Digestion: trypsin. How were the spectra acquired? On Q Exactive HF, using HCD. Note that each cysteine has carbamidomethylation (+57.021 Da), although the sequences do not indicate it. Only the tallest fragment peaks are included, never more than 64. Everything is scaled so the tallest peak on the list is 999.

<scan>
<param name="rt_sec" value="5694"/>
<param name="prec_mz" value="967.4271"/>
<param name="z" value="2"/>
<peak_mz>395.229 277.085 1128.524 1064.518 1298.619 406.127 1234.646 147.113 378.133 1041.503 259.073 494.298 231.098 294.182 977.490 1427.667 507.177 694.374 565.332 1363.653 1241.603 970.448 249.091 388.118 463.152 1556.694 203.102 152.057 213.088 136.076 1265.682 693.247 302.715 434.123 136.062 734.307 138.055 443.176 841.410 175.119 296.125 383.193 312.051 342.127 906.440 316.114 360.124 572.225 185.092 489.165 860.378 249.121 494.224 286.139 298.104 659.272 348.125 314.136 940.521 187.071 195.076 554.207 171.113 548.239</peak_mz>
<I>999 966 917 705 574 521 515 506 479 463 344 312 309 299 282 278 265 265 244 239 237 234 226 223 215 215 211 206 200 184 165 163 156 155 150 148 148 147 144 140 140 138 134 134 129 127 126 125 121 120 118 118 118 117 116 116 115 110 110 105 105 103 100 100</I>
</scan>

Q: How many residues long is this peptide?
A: It has 17 residues.

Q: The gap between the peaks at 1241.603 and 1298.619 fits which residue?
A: The two peaks differ by 57.016; this matches glycine (G), residue mass 57.021.

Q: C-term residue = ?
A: Lysine, i.e. K.

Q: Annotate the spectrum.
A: y1 (147.113); y2 (294.182); y3 (395.229); y4 (494.298); y5 (565.332); y6 (694.374); y7 (841.410); y8 (970.448); y9 (1041.503); y10 (1128.524); y11 (1241.603); y12 (1298.619); y13 (1427.667); y14 (1556.694); b2 (231.098); b3 (378.133); b4 (507.177); b6 (693.247); y9-CH4SO (977.490); y10-CH4SO (1064.518); b2-H2O (213.088); b3-CH4SO (314.136); b3-H2O (360.124); b4-CH4SO (443.176); b4-H2O (489.165); a2 (203.102); GL internal (171.113); EG internal (187.071); EM[Oxidation]-CO internal (249.091); TF internal (249.121); EM[Oxidation]-H2O internal (259.073); EM[Oxidation] internal (277.085); EEG-H2O internal (298.104); EEG internal (316.114); AEM[Oxidation] internal (348.125); EM[Oxidation]E-H2O internal (388.118); EM[Oxidation]E internal (406.127); M[Oxidation]EEG internal (463.152)

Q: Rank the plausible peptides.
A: TEM[Oxidation]EEGLSAEM[Oxidation]EAVTFK
Probability: 99%
Close rivals: none in contention

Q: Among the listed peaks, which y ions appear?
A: y1, y2, y3, y4, y5, y6, y7, y8, y9, y10, y11, y12, y13 and y14.

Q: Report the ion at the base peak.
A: At m/z 395.229 the ion is y3, which denotes the last 3 residues (TFK), charge 1+.